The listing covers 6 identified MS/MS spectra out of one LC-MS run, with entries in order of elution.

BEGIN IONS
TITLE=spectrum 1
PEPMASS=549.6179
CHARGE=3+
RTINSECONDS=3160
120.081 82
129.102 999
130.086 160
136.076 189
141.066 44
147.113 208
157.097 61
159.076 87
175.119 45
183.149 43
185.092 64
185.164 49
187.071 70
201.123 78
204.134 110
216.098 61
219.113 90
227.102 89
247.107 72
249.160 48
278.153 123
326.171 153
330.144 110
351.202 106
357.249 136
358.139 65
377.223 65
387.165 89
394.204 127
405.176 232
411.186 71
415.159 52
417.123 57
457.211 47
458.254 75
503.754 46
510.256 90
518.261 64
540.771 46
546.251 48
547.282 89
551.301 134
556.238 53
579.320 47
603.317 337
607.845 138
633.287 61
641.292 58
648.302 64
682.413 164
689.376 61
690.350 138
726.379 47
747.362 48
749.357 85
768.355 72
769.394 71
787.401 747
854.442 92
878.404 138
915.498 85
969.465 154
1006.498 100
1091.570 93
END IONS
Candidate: GET[Dehydrated]YLSVKPSPEVMK (85%); another sequence or form (15%)
Assigned peaks: y1-H2O = 129.102, y1-NH3 = 130.086, Imm-Y = 136.076, y1 = 147.113, a2 = 159.076, b2 = 187.071, y2 = 278.153, int. PEV = 326.171, y3 = 377.223, y7(2+) = 394.204, int. PSPE = 411.186, b4-H2O = 415.159, int. PEVM = 457.211, y8(2+) = 458.254, int. PSPEV = 510.256, a5 = 518.261, b5 = 546.251, y10(2+) = 551.301, y5 = 603.317, y11(2+) = 607.845, b6 = 633.287, int. PSPEVM = 641.292, y12(2+) = 689.376, y6 = 690.350, y7-H2O = 769.394, y7 = 787.401, y8 = 915.498

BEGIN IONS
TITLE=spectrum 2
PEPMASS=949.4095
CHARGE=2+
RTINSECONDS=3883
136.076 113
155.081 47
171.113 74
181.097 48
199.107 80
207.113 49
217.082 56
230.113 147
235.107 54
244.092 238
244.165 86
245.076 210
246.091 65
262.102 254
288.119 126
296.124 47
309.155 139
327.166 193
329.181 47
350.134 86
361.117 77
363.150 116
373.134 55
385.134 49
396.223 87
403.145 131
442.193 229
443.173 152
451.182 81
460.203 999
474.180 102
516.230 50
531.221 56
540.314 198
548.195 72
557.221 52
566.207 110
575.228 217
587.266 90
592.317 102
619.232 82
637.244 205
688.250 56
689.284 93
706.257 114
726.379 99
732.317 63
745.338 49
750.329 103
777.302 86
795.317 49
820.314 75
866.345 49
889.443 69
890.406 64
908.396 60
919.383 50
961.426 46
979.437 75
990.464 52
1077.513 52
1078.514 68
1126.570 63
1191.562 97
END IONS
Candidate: YADTDAISAAVNMDPTQD (99%)
Peptide ends: one end was not made by the enzyme
Assigned peaks: Imm-Y = 136.076, int. AV = 171.113, int. PT-H2O = 181.097, int. PT = 199.107, a2 = 207.113, int. DT = 217.082, int. TQ = 230.113, b2 = 235.107, y2-H2O = 244.092, y2-NH3 = 245.076, int. NM = 246.091, y2 = 262.102, int. ADT = 288.119, int. PTQ-H2O = 309.155, int. PTQ = 327.166, int. SAAV = 329.181, b3 = 350.134, int. NMD = 361.117, y3 = 363.150, int. ADTD = 403.145, y4-H2O = 442.193, y4-NH3 = 443.173, b4 = 451.182, y4 = 460.203, b5-H2O = 548.195, y5-H2O = 557.221, b5 = 566.207, y5 = 575.228, b6-H2O = 619.232, b6 = 637.244, b7-H2O = 732.317, b7 = 750.329, y7 = 820.314, b9 = 908.396, y8 = 919.383, b10-H2O = 961.426, b10 = 979.437

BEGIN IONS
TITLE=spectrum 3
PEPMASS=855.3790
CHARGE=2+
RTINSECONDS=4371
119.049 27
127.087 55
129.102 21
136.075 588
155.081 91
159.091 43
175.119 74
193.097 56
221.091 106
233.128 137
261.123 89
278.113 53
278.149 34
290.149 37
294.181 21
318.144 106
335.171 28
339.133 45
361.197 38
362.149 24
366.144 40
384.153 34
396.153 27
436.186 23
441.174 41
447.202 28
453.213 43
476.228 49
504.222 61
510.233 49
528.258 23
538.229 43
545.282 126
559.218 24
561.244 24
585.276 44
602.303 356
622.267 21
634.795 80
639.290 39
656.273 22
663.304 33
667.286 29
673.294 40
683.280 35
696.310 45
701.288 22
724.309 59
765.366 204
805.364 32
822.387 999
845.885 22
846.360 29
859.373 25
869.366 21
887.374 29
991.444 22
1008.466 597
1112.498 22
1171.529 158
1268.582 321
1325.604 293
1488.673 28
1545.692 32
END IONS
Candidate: YGYGPYWGYGPSWR picked at isotope +1 (99%)
Assigned peaks: int. GP-CO = 127.087, Imm-Y = 136.075, int. GP = 155.081, Imm-W = 159.091, y1 = 175.119, a2 = 193.097, b2 = 221.091, int. PY-CO = 233.128, int. PY = 261.123, int. GYG = 278.113, int. YGP = 318.144, y2 = 361.197, b3-H2O = 366.144, b3 = 384.153, b4 = 441.174, int. PYW = 447.202, int. GPYW = 504.222, a5 = 510.233, y4-NH3 = 528.258, b5 = 538.229, y4 = 545.282, y5-NH3 = 585.276, y5 = 602.303, y10(2+) = 634.795, y11(2+) = 663.304, int. PYWGY = 667.286, a6 = 673.294, b6-H2O = 683.280, b6 = 701.288, int. PYWGYG = 724.309, y6 = 765.366, y7-NH3 = 805.364, y7 = 822.387, precursor-NH3(2+) = 846.360, a7 = 859.373, b7-H2O = 869.366, b7 = 887.374, y8-NH3 = 991.444, y8 = 1008.466, y9 = 1171.529, y10 = 1268.582, y11 = 1325.604, y12 = 1488.673, y13 = 1545.692

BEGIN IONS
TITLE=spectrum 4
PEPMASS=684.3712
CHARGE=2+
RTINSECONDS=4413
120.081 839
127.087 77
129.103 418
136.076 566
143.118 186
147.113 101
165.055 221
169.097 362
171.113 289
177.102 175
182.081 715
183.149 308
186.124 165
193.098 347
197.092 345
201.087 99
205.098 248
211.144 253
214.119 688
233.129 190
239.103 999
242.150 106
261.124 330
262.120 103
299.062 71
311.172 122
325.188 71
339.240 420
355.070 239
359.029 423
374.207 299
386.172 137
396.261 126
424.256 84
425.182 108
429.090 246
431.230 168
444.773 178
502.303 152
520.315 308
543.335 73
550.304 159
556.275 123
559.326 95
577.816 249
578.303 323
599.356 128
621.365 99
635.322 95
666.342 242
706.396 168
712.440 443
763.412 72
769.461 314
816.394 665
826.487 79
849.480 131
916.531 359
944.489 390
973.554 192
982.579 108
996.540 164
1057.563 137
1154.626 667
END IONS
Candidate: VNPLKPYIGFGY (99%)
Peptide ends: one end was not made by the enzyme
Assigned peaks: Imm-F = 120.081, Imm-Y = 136.076, int. IG-CO = 143.118, int. IG = 171.113, int. GF-CO = 177.102, y1 = 182.081, int. PL-CO = 183.149, a2 = 186.124, b2-NH3 = 197.092, int. GF = 205.098, int. PL = 211.144, b2 = 214.119, int. PY-CO = 233.129, y2 = 239.103, int. PY = 261.124, int. GFG = 262.120, b3 = 311.172, int. NPL = 325.188, int. PLK = 339.240, int. PYI = 374.207, y3 = 386.172, a4 = 396.261, b4 = 424.256, y4-H2O = 425.182, int. PYIG = 431.230, int. LKPY = 502.303, y5 = 556.275, y10(2+) = 577.816, int. PLKPY = 599.356, int. PYIGFG = 635.322, int. PLKPYI = 712.440, y7 = 816.394, y8 = 944.489, b9 = 982.579, y10 = 1154.626

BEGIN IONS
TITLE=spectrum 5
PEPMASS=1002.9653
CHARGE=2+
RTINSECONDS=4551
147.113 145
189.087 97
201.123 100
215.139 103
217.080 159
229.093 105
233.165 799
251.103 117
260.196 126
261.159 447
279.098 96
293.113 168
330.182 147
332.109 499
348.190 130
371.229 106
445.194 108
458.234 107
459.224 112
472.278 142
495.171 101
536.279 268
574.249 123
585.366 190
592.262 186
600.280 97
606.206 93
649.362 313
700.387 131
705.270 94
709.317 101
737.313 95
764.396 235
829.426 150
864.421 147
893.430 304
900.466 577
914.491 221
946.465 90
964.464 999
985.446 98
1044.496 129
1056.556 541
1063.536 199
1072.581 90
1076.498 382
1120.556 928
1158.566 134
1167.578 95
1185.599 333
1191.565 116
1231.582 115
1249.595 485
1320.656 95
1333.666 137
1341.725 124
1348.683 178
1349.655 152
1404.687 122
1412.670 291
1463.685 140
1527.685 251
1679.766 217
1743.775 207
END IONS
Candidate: FLSEDYEGVAEDIM[Oxidation]ELK picked at isotope +1 (99%)
Assigned peaks: y1 = 147.113, int. SE-CO = 189.087, int. LS = 201.123, int. SE = 217.080, a2 = 233.165, int. DY-CO = 251.103, y2 = 260.196, b2 = 261.159, int. DY = 279.098, int. YE = 293.113, b3-H2O = 330.182, int. SED = 332.109, b3 = 348.190, y3-H2O = 371.229, int. LSED = 445.194, b4-H2O = 459.224, y4-CH4SO = 472.278, int. SEDY = 495.171, y4 = 536.279, b5-H2O = 574.249, b5 = 592.262, y5 = 649.362, y6-CH4SO = 700.387, b6-H2O = 737.313, y6 = 764.396, y7-CH4SO = 829.426, y7 = 893.430, y8-CH4SO = 900.466, y8-H2O = 946.465, y8 = 964.464, y10-CH4SO = 1056.556, y9 = 1063.536, y10 = 1120.556, y11-CH4SO = 1185.599, y11-H2O = 1231.582, y11 = 1249.595, y12 = 1412.670, y13-CH4SO = 1463.685, y13 = 1527.685, y15-CH4SO = 1679.766, y15 = 1743.775

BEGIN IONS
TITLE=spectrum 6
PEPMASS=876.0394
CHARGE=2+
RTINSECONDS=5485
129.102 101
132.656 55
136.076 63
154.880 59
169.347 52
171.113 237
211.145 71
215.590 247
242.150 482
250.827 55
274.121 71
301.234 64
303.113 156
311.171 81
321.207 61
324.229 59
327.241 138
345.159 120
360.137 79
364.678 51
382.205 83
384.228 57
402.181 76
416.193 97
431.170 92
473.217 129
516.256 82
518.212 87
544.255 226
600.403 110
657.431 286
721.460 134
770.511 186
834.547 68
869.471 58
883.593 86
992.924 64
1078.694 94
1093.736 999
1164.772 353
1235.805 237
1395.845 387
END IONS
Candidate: IGAIC[Carbamidomethyl]AAPLILGGLGILK picked at isotope +1 (99%)
Assigned peaks: y1-H2O = 129.102, b2 = 171.113, int. PL = 211.145, b3 = 242.150, int. IC[Carbamidomethyl] = 274.121, int. C[Carbamidomethyl]AA = 303.113, int. PLI = 324.229, int. AIC[Carbamidomethyl] = 345.159, int. GAIC[Carbamidomethyl] = 402.181, int. AIC[Carbamidomethyl]A = 416.193, y6 = 600.403, y7 = 657.431, y8 = 770.511, y9 = 883.593, y11 = 1093.736, y12 = 1164.772, y13 = 1235.805, y14 = 1395.845

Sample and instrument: The sample comes from Segatella baroniae B14. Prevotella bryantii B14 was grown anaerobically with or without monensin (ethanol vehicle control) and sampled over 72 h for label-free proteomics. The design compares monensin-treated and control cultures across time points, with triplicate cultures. The sample: strain: B14; material: cells; medium: M2-B. For digestion, trypsin was used. Fragmentation was carried out by HCD, with Q Exactive HF as the instrument.